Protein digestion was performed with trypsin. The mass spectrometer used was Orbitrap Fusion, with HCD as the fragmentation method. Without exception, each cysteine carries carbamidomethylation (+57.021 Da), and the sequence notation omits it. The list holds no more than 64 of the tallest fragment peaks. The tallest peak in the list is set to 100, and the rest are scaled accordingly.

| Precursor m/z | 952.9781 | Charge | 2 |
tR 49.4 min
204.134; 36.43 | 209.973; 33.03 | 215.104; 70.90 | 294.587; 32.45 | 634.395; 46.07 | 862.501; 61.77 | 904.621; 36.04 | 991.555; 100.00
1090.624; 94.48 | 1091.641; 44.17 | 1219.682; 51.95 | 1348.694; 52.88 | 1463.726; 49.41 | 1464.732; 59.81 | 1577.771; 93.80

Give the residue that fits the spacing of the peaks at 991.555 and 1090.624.
Between the peaks lies a gap of 99.069, matching valine (V), for which the residue mass is 99.068.

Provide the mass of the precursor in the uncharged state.
1903.942 Da, where the mass equals 2 times (m/z − 1.00728).

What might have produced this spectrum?
DVINDEEVEEVFAVLGK
Assignment confidence: 99%
Next best: none found

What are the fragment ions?
y2	204.13
y6	634.40
y8	862.50
y9	991.56
y10	1090.62
y12	1348.69
y13	1463.73
y14	1577.77
b2	215.10
y13 iso1	1464.73

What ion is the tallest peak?
m/z 991.555 is identified as y9, representing the last 9 residues (EEVFAVLGK), charge 1+.

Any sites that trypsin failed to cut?
No site was missed.